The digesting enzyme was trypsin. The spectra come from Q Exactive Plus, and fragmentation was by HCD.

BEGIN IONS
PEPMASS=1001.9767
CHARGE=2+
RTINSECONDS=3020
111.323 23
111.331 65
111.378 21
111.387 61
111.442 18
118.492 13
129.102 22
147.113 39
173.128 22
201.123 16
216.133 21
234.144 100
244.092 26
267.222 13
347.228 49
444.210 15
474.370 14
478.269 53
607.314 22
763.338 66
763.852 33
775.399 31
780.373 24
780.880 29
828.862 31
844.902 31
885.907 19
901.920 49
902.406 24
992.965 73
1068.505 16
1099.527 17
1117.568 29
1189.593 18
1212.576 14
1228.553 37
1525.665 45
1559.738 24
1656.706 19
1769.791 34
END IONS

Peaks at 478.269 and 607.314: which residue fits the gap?
The match is glutamate (E): gap 129.045, residue mass 129.043.

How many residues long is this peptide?
The peptide has 19 residues.

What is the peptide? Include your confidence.
SLNEGGQEAGREPAEMLSK
Conf.: almost certain, 99%

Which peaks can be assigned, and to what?
- 129.102: y(1)-H2O+
- 147.113: y(1)+
- 173.128: a(2)+
- 201.123: b(2)+
- 216.133: y(2)-H2O+
- 234.144: y(2)+
- 244.092: internal NE
- 347.228: y(3)+
- 444.210: b(4)+
- 478.269: y(4)+
- 607.314: y(5)+
- 763.338: b(15)++
- 775.399: y(7)+
- 780.373: y(15)++
- 780.880: y(15)++ isotope
- 828.862: b(16)++
- 844.902: y(16)++
- 901.920: y(17)++
- 992.965: parent-H2O++
- 1099.527: b(11)+
- 1117.568: y(10)+
- 1228.553: b(12)+
- 1525.665: b(15)+
- 1559.738: y(15)+
- 1656.706: b(16)+
- 1769.791: b(17)+

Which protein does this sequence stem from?
Proline iminopeptidase (Mp_1g20070, A0AAF6AS49), residues 47 to 65 (other genes whose proteins hold it: 1).